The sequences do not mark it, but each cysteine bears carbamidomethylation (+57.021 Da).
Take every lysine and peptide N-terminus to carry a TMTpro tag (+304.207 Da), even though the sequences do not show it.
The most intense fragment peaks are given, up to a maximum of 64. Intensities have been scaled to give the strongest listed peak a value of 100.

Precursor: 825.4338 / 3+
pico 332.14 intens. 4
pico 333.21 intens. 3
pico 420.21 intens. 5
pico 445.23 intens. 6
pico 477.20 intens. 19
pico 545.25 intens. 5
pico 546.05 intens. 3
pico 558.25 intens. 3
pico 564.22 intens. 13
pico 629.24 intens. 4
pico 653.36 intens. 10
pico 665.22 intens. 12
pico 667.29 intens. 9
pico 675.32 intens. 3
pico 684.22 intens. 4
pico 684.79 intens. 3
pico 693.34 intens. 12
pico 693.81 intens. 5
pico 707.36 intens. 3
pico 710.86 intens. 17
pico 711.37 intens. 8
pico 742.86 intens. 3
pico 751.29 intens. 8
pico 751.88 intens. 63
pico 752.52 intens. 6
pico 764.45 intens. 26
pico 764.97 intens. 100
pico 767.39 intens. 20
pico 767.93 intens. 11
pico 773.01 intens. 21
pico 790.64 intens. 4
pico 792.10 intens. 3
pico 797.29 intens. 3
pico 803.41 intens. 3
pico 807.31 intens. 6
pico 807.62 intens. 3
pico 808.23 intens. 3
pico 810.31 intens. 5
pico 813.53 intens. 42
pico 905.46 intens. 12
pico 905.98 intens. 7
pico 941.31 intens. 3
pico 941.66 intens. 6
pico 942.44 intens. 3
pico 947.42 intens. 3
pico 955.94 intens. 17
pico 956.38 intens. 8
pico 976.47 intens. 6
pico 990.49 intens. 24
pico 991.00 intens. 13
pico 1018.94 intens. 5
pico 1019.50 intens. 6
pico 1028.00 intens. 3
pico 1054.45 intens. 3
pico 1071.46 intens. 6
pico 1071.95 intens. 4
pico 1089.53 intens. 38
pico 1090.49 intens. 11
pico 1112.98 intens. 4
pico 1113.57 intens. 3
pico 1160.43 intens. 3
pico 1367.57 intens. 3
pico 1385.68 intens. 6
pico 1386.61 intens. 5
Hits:
#1 TGPFDPGLPAYLIYTSGSTGR, 99%
Mods: only the fixed ones; Elemental formula: C107[13C]7H173N25[15N]2O34; Theoretical neutral mass: 2473.2814 Da; Cleavages seen: 9 of 20; Observed mass: 2473.280 Da; Stretches of unproven order: T1-F4, D5-G7, P9-Y11, I13-Y14, S18-R21
Labelled peaks:
420.21 y4
445.23 b2-H2O
477.20 y5
564.22 y6
665.22 y7
693.34 y13^2+
707.36 b4
710.86 b11^2+
767.39 b12^2+
810.31 y8-H2O
905.46 b14^2+
941.31 y9
955.94 b15^2+
976.47 b7
990.49 b16-H2O^2+
1028.00 b17^2+
1054.45 y10
1089.53 b8
1090.49 b8 M+1
1385.68 y13
1386.61 y13 M+1

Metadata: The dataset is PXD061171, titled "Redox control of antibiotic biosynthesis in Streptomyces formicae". Species: Streptomyces formicae. Experimental condition: material: whole-cell biomass; medium: SFM agar; time: 5 days growth. The protein sample was treated with trypsin for digestion. Instrument = Orbitrap Eclipse; fragmentation = CID. The fragment scans are low resolution (about ±0.5 m/z).